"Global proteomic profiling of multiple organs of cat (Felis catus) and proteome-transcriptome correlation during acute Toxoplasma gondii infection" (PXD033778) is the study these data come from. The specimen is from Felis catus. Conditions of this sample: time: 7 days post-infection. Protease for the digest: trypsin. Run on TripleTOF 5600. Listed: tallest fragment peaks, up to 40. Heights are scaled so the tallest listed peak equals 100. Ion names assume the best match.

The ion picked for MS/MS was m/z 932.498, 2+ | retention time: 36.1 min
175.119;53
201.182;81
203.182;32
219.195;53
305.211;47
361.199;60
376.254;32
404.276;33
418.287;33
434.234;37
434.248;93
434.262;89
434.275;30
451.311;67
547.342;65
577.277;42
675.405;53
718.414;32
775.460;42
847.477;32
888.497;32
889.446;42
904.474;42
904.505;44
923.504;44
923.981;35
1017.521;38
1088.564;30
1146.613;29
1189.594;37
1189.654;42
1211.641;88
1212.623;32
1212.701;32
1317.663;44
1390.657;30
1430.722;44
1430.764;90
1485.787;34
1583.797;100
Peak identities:
175.119,y1
361.199,y2
434.262,b1
547.342,b2
577.277,y4
675.405,b3
847.477,b5
889.446,y7
923.504,parent-H2O^2
923.981,parent-NH3^2
1017.521,y8
1088.564,y9
1189.594,y10
1317.663,y11
1430.722,y12
1485.787,b11-H2O
Putative peptide: (+304.21)-ELQTAQAQLSEWR (confident, 99%)
Mods: an iTRAQ 8-plex tag on the N-terminus; Formula: C74[13C]7H130N23[15N]O26; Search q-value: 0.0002; Protein's organism: Felis catus; Precursor neutral mass: 1862.981 Da